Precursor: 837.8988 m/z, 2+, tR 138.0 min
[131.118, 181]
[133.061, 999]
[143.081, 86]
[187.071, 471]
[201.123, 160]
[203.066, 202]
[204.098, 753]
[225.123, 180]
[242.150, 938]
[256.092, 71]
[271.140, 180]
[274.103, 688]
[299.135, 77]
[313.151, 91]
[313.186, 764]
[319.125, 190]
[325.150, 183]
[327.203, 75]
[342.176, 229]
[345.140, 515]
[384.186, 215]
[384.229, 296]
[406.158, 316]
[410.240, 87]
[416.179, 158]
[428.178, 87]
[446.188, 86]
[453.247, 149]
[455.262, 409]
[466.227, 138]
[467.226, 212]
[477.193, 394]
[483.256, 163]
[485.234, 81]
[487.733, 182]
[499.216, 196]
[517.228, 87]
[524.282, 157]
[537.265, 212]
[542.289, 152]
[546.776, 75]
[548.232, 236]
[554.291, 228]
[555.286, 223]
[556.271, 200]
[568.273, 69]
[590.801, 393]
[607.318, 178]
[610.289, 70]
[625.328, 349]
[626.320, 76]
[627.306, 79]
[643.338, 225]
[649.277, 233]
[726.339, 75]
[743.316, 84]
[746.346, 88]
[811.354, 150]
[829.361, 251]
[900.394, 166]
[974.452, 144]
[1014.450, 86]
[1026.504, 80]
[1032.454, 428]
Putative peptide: IQAAASTPTNATAASDAN
Probability: 0.99
PTMs: none
Chemical formula: C67H111N21O29
Calculated mass: 1673.7857 Da
Precursor mass error: -1.6 ppm
Neutral mass: 1673.783 Da
Residues the ladder does not order: I1-Q2, P8-A11
What each peak is: {"y1": 133.061, "int AA": 143.081, "y2-NH3": 187.071, "int SD": 203.066, "y2": 204.098, "b2-NH3": 225.123, "b2": 242.150, "int ASD-H2O": 256.092, "int QAA": 271.140, "int ASD": 274.103, "int PTN": 313.151, "b3": 313.186, "y3": 319.125, "int QAAA": 342.176, "int AASD": 345.140, "int PTNA": 384.186, "b4": 384.229, "y4": 406.158, "b5": 455.262, "y5": 477.193, "int PTNAT": 485.234, "b6-H2O": 524.282, "b6": 542.289, "y6": 548.232, "int PTNATA": 556.271, "b7-H2O": 625.328, "b7-NH3": 626.320, "b7": 643.338, "y7": 649.277, "y11-H2O": 1014.450, "b11": 1026.504, "y11": 1032.454}

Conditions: The sample was obtained from Homo sapiens. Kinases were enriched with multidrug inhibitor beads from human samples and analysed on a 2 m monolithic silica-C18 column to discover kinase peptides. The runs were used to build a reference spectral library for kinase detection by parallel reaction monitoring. The sample: extract: multidrug inhibitor bead kinase enrichment; method: 2 m monolithic silica-C18 column, Q Exactive. The peptide ions were fragmented by HCD.